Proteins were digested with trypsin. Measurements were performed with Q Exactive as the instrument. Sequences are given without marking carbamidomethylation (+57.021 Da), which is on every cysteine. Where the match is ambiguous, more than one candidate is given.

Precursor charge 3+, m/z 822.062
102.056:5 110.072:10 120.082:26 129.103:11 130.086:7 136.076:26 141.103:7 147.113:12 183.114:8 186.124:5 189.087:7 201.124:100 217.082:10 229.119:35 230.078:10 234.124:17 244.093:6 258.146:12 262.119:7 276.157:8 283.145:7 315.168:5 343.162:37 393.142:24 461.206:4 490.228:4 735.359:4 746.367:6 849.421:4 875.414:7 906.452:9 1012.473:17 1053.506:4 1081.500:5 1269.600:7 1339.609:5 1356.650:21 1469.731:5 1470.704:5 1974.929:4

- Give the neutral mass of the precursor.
  The m/z less the proton mass (1.00728), all multiplied by 3, is 2463.164 Da.

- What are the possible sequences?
  1) DLNFYNDLISSGLHENNEIEK (confidence 0.99)

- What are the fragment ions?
  immonium E = 102.06; immonium H = 110.07; immonium F = 120.08; y1-H2O = 129.10; y1-NH3 = 130.09; immonium Y = 136.08; y1 = 147.11; a2 = 201.12; b2 = 229.12; internal ND = 230.08; internal NF-CO = 234.12; internal EN = 244.09; y2-H2O = 258.15; internal NF = 262.12; y2 = 276.16; a3 = 315.17; b3 = 343.16; internal YND = 393.14; b4 = 490.23; y13 2+ = 735.36; y6 = 746.37; y15 2+ = 849.42; y7 = 875.41; y16 2+ = 906.45; y8 = 1012.47; y11 = 1269.60; b12 = 1339.61; y12 = 1356.65; y13 = 1469.73; y17 = 1974.93

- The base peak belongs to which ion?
  Identity of m/z 201.124: a2 - the first 2 residues (DL), charge 1+, minus CO.